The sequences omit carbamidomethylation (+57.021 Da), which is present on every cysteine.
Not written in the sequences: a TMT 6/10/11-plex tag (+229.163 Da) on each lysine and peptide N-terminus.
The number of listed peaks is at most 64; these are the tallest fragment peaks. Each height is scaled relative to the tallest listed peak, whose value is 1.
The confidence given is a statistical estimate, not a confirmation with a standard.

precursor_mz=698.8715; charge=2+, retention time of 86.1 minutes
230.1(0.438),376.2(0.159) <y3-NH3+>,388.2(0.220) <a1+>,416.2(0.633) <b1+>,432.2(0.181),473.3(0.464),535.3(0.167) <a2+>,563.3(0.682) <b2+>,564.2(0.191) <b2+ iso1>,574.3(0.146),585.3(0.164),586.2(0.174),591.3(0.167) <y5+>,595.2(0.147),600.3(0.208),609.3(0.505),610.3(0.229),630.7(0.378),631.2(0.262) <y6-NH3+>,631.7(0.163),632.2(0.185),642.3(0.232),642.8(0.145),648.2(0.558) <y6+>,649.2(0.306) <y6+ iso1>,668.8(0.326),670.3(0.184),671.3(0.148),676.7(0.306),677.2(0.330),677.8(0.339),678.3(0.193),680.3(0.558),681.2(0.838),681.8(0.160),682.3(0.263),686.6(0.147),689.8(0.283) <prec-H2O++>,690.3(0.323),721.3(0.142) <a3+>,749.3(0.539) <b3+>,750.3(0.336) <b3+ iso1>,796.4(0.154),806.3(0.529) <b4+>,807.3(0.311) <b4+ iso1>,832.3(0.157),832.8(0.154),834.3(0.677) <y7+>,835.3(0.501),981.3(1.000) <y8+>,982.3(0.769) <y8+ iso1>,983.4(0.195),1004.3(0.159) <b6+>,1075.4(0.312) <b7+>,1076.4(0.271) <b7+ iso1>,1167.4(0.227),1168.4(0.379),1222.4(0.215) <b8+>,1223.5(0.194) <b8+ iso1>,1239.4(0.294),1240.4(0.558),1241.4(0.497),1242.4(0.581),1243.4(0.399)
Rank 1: WFWGPTAFR
Confidence: 99%
Alternative assignments: n/a
Modifications: only the fixed ones
Formula: C68[13C]4H94N15[15N]O13
Share of listed intensity explained: 43%
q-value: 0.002
From protein: Apolipoprotein C-IV (APOC4, Q3SYR5)
Protein's organism: Bos taurus
Residues whose order the peaks leave open: P5-T6

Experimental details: The study covers Homo sapiens and Bos taurus. The digesting enzyme was trypsin. Setup: Orbitrap Fusion Lumos, CID. Fragment tolerance: 0.5 m/z.